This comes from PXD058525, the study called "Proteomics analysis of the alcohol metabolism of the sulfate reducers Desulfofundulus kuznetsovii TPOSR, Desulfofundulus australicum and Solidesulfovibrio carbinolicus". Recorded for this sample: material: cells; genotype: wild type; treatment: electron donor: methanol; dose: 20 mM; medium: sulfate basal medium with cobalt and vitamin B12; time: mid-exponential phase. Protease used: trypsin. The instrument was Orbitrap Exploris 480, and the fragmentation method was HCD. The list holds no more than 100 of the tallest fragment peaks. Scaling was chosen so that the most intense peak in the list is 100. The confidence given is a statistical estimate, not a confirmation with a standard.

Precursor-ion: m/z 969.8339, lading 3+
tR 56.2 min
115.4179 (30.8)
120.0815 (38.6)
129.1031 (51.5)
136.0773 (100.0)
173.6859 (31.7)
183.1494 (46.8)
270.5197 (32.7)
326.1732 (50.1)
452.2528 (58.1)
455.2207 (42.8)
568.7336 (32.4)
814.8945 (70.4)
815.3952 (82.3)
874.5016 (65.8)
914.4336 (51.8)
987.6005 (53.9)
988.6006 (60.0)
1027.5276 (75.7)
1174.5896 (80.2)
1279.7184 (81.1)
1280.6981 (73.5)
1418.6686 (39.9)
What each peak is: 452.2528 y4, 914.4336 y8, 1027.5276 y9, 1174.5896 y10, 1418.6686 y12, 814.8945 y14^2, 874.5016 b8, 987.6005 b9, 1279.7184 b11, 129.1031 y1-H2O, 326.1732 internal PID, 120.0815 immonium F, 136.0773 immonium Y, 815.3952 y14^2 isotope, 988.6006 b9 isotope
Sequences that fit: {"AKGLEVLYLYEPIDEFIM[+15.9949]DSIGTFK": "strong"}
Chemical formula: C136H207N27O41S
Theoretical neutral mass: 2906.4664 Da
Precursor error: +4.6 ppm
Share of listed intensity explained: 77%
Order not fixed by the main ion series: A1-Y8, Y10-E11, P12-I13, D14-E15, M18-I21, G22-K25